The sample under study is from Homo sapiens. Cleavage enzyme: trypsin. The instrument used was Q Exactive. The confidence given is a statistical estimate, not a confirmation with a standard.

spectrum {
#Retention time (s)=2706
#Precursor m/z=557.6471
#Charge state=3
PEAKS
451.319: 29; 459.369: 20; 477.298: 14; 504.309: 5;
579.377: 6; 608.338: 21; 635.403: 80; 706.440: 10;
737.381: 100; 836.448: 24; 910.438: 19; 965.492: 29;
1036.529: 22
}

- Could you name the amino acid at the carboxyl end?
  Lysine, symbol K.

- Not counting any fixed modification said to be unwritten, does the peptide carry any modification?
  Yes, the peptide bears a TMTpro tag on the N-terminus and a TMTpro tag on K10.

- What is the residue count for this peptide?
  Length: 10 residues.

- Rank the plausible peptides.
  (tmtpro)-TAMEVEAPSK(tmtpro) [99%]

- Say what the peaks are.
  451.319 (y1), 635.403 (y3), 706.440 (y4), 477.298 (b2), 608.338 (b3), 737.381 (b4), 836.448 (b5), 965.492 (b6), 1036.529 (b7)

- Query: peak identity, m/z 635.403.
  m/z 635.403 is y3: the last 3 residues (PSK), charge 1+.

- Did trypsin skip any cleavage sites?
  None present.

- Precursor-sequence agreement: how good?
  Against the calculated m/z of 557.6475, the error is -0.7 ppm.